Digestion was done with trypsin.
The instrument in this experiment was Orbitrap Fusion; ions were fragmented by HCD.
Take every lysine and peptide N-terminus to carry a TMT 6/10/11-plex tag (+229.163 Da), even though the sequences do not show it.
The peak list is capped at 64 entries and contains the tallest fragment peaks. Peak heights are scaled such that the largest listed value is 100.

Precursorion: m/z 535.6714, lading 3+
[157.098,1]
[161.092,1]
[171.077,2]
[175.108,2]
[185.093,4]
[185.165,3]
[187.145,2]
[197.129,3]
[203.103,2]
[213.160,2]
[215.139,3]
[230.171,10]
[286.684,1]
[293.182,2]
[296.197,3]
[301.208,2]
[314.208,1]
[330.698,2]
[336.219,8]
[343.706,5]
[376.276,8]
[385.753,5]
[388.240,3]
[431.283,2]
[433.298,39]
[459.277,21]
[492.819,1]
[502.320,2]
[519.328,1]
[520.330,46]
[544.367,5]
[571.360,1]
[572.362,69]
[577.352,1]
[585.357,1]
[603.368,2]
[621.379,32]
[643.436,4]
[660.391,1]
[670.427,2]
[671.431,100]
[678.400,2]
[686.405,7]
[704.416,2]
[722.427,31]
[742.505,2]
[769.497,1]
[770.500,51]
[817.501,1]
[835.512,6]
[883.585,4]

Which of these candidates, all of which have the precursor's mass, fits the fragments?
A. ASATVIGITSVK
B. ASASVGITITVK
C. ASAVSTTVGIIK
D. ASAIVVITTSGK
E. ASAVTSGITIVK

Selected: D, ASAIVVITTSGK. b and y ions that find a matching peak: 4 for A, 4 for B, 4 for C, 13 for D and 4 for E.

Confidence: 99%
Fragment matches: 175.108 -> int(TT-CO), 185.093 -> int(TT-H2O), 185.165 -> int(IV-CO), 187.145 -> int(IT-CO), 197.129 -> int(IT-H2O), 203.103 -> int(TT), 213.160 -> int(IV), 215.139 -> int(IT), 230.171 -> tag ion, 296.197 -> int(VIT-H2O), 301.208 -> b_1, 314.208 -> int(VIT), 376.276 -> y_1, 388.240 -> b_2, 431.283 -> a_3, 433.298 -> y_2, 459.277 -> b_3, 502.320 -> y_3-H2O, 520.330 -> y_3, 544.367 -> a_4, 572.362 -> b_4, 603.368 -> y_4-H2O, 621.379 -> y_4, 643.436 -> a_5, 671.431 -> b_5, 704.416 -> y_5-H2O, 722.427 -> y_5, 742.505 -> a_6, 770.500 -> b_6, 817.501 -> y_6-H2O, 835.512 -> y_6, 883.585 -> b_7